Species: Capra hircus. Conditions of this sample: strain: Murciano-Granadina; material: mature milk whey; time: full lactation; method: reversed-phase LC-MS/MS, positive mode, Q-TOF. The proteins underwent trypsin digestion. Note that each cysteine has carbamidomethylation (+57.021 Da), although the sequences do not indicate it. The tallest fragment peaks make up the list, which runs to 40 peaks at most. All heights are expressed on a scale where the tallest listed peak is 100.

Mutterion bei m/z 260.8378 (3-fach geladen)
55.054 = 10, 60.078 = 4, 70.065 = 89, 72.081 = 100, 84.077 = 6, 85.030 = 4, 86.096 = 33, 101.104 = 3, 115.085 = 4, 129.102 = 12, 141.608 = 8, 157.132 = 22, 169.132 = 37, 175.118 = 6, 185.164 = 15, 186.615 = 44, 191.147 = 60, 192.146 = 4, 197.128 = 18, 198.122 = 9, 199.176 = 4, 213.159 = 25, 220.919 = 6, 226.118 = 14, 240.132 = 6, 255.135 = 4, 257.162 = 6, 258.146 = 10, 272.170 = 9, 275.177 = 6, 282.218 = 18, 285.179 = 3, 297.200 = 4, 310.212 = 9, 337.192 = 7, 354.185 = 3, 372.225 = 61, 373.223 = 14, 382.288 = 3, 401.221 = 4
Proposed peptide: VLPVPQK
Match confidence: 0.35
Measured neutral mass: 779.492 Da
Fragment matches:
55.054 = 10 unknown, 60.078 = 4 unknown, 70.065 = 89 imm P, 72.081 = 100 imm V, 84.077 = 6 unknown, 85.030 = 4 unknown, 86.096 = 33 imm L/I, 101.104 = 3 unknown, 115.085 = 4 unknown, 129.102 = 12 y1-H2O, 141.608 = 8 unknown, 157.132 = 22 unknown, 169.132 = 37 int. PV-CO, 175.118 = 6 unknown, 185.164 = 15 a2, 186.615 = 44 y3^2, 191.147 = 60 unknown, 192.146 = 4 unknown, 197.128 = 18 int. PV, 198.122 = 9 int. PQ-CO, 199.176 = 4 unknown, 213.159 = 25 b2, 220.919 = 6 unknown, 226.118 = 14 int. PQ, 240.132 = 6 unknown, 255.135 = 4 unknown, 257.162 = 6 y2-H2O, 258.146 = 10 y2-NH3, 272.170 = 9 unknown, 275.177 = 6 unknown, 282.218 = 18 a3, 285.179 = 3 unknown, 297.200 = 4 unknown, 310.212 = 9 b3, 337.192 = 7 unknown, 354.185 = 3 unknown, 372.225 = 61 y3, 373.223 = 14 unknown, 382.288 = 3 unknown, 401.221 = 4 unknown